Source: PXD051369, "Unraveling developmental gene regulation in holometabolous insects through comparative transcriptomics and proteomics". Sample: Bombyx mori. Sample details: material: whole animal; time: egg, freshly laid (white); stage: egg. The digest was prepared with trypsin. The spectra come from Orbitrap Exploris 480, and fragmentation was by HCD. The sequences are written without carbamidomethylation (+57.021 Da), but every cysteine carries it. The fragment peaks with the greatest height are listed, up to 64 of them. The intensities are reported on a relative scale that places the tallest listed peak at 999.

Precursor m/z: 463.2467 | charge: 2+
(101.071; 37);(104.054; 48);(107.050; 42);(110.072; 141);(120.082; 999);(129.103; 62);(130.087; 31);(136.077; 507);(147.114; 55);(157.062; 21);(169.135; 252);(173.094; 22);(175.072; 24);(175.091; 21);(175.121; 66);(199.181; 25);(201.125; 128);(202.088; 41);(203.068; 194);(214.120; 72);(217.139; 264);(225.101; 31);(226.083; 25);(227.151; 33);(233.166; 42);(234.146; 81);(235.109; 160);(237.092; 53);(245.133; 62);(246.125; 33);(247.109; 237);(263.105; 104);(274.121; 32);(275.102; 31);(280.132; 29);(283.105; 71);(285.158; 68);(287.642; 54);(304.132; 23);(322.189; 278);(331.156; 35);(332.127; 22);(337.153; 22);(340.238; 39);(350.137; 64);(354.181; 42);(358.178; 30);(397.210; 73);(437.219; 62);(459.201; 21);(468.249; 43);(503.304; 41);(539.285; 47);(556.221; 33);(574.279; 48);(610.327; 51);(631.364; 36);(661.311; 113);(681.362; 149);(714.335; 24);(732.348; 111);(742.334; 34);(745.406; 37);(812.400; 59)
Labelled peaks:
104.054	imm. M
129.103	y1-H2O+
130.087	y1-NH3+
136.077	imm. Y
147.114	y1+
214.120	internal AAA
217.139	a2+
234.146	y2+
245.133	b2+
274.121	internal MAA
285.158	internal AAAA
397.210	y3+
468.249	y4+
539.285	y5+
610.327	y6+
681.362	y7+
812.400	y8+
Interpretation: IMAAAAYSK, probability 0.99
Elemental formula: C41H68N10O12S | Calculated mass: 924.4739 Da | Observed mass: 924.479 Da | Residues whose order the peaks leave open: none